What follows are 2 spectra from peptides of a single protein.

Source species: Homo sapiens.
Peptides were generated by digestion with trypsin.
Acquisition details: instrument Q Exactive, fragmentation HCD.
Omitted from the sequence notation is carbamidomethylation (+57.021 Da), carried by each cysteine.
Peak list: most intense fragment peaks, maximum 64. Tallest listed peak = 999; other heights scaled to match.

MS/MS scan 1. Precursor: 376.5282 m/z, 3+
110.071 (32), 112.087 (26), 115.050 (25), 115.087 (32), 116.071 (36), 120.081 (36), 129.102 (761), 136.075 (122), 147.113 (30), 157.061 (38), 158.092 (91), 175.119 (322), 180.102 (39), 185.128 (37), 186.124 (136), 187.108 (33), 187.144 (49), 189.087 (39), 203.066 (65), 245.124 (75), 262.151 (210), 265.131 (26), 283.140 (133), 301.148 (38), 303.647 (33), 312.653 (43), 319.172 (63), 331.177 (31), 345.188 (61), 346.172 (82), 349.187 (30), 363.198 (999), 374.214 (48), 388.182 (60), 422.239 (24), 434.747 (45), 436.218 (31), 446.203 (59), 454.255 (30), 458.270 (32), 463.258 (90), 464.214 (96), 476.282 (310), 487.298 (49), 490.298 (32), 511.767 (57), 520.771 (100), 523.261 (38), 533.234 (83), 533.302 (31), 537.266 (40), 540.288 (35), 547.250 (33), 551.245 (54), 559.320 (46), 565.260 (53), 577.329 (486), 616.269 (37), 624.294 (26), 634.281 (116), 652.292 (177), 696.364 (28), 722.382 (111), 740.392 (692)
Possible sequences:
1) SN(deam)GKYTITSR: secure, 99%
Marked peaks: 175.119 -> y1, 262.151 -> y2, 363.198 -> y3, 476.282 -> y4, 577.329 -> y5, 740.392 -> y6, 434.747 -> y7++, 463.258 -> y8++, 520.771 -> y9++, 203.066 -> b2, 388.182 -> b4, 551.245 -> b5, 652.292 -> b6, 158.092 -> y1-NH3, 245.124 -> y2-NH3, 345.188 -> y3-H2O, 346.172 -> y3-NH3, 458.270 -> y4-H2O, 559.320 -> y5-H2O, 722.382 -> y6-H2O, 454.255 -> y8-H2O++, 511.767 -> y9-H2O++, 533.234 -> b5-H2O, 634.281 -> b6-H2O, 624.294 -> a6, 186.124 -> internal-GK, 189.087 -> internal-TS, 301.148 -> internal-N(deam)GK, 349.187 -> internal-GKY, 464.214 -> internal-N(deam)GKY, 112.087 -> immonium R-NH3, 136.075 -> immonium Y

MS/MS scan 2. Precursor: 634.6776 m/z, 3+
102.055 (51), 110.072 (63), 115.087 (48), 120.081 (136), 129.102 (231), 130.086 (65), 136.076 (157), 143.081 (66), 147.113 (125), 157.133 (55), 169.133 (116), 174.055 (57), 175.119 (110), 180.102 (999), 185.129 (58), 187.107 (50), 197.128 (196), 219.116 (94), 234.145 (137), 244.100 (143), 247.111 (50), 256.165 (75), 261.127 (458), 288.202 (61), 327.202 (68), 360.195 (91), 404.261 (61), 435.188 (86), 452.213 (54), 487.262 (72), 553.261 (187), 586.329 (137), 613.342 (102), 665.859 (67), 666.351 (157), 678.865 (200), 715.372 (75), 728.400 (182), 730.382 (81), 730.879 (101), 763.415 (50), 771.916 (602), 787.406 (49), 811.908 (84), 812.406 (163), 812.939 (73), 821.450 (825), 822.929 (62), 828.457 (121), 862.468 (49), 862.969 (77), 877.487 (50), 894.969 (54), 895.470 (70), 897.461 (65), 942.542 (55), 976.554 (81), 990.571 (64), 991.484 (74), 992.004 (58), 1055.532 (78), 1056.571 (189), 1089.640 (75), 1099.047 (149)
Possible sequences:
1) LM(ox)VSVSGRPPPVITW(diox)SK: probable, 90%
Marked peaks: 147.113 -> y1, 234.145 -> y2, 452.213 -> y3, 553.261 -> y4, 666.351 -> y5, 862.468 -> y7, 1056.571 -> y9, 678.865 -> y12++, 728.400 -> y13++, 771.916 -> y14++, 821.450 -> y15++, 894.969 -> y16++, 261.127 -> b2, 360.195 -> b3, 129.102 -> y1-H2O, 130.086 -> y1-NH3, 435.188 -> y3-NH3, 812.939 -> y15-NH3++, 862.969 -> y16-CH4SO++, 197.128 -> b2-CH4SO, 976.554 -> b10-CH4SO, 613.342 -> precursor-CH4SO+++, 187.107 -> internal-VS, 219.116 -> internal-M(ox)V-CO, 247.111 -> internal-M(ox)V, 895.470 -> y16++ iso1

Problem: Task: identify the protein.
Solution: Titin (TTN, Q8WZ42).